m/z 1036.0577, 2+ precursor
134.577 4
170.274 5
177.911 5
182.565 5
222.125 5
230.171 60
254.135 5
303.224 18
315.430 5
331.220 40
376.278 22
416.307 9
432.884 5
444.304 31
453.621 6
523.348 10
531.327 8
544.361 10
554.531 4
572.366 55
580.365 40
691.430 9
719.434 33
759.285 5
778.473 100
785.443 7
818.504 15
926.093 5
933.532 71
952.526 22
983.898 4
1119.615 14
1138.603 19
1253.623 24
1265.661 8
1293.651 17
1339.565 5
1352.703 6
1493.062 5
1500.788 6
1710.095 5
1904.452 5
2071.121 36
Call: [TMT6plex]-TIQFVDWC[Propionamide]PTGFK[TMT6plex]
Confidence: 99%
Competing matches: nothing close
Mods: a TMT 6/10/11-plex tag on the N-terminus, propionamide on C8 and a TMT 6/10/11-plex tag on K13
Error: -0.3 ppm
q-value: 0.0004
Observed mass: 2070.101 Da
Labelled peaks:
376.278,y1 +K[TMT6plex]
523.348,y2 +F
580.365,y3 +G
778.473,y5 +PT
952.526,y6 +C[Propionamide]
1138.603,y7 +W
1253.623,y8 +D
1352.703,y9 +V
331.220,b1 +[TMT6plex]-T
444.304,b2 +I
572.366,b3 +Q
719.434,b4 +F
818.504,b5 +V
933.532,b6 +D
1119.615,b7 +W
1293.651,b8 +C[Propionamide]
303.224,a1
416.307,a2
544.361,a3
1265.661,a8
2071.121,p
230.171,tag ion

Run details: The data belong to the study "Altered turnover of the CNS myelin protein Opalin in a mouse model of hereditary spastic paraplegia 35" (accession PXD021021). The sample was sourced from Mus musculus. Conditions of this sample: material: brain myelin; mixed conditions: wild type and FA2H knockout at 6, 13 and 17 months. The enzyme used for digestion was trypsin. Instrument used: LTQ Orbitrap Velos. Fragment m/z values are singly charged equivalents where a charge could be assigned, and as recorded otherwise.